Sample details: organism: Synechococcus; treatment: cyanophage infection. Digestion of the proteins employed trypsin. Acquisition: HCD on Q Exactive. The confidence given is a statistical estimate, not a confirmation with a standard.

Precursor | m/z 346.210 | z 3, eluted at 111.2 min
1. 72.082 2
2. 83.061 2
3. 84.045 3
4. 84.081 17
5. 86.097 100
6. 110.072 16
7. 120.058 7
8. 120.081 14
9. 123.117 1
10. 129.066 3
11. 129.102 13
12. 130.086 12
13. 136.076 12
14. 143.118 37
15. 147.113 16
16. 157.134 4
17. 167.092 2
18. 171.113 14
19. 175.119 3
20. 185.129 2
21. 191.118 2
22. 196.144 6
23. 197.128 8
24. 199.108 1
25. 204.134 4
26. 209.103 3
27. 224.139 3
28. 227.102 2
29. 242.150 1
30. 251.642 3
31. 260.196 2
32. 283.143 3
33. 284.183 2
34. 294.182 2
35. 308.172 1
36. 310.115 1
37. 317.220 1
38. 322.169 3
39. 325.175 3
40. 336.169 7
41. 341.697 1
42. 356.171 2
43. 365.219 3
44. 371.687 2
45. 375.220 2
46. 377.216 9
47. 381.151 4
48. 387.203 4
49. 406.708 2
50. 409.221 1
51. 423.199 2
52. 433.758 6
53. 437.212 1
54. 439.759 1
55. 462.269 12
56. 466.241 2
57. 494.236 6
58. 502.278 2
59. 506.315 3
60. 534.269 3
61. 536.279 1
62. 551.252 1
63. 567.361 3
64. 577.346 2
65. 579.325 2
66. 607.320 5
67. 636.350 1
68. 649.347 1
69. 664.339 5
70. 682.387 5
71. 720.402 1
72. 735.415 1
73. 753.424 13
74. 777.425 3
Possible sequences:
1. LGLADH[+57.0215]LIK: 0.70
2. none of these: 0.30
Precursor neutral mass: 1035.608 Da
Annotation:
  84.08 imm. K-NH3
  86.10 imm. L/I
  110.07 imm. H
  129.10 y1-H2O+
  130.09 y1-NH3+
  143.12 a2+
  147.11 y1+
  157.13 int. LA-CO
  171.11 b2+
  185.13 int. LA
  242.15 int. GLA
  260.20 y2+
  284.18 y4++
  308.17 int. H[+57.0215]L
  310.12 int. DH[+57.0215]
  341.70 y5++
  377.22 y6++
  381.15 int. ADH[+57.0215]
  423.20 int. DH[+57.0215]L
  433.76 y7++
  462.27 y8++
  494.24 int. LADH[+57.0215]
  536.28 int. DH[+57.0215]LI
  567.36 y4+
  636.35 a6+
  664.34 b6+
  682.39 y5+
  735.42 y6-H2O+
  753.42 y6+
  777.43 b7+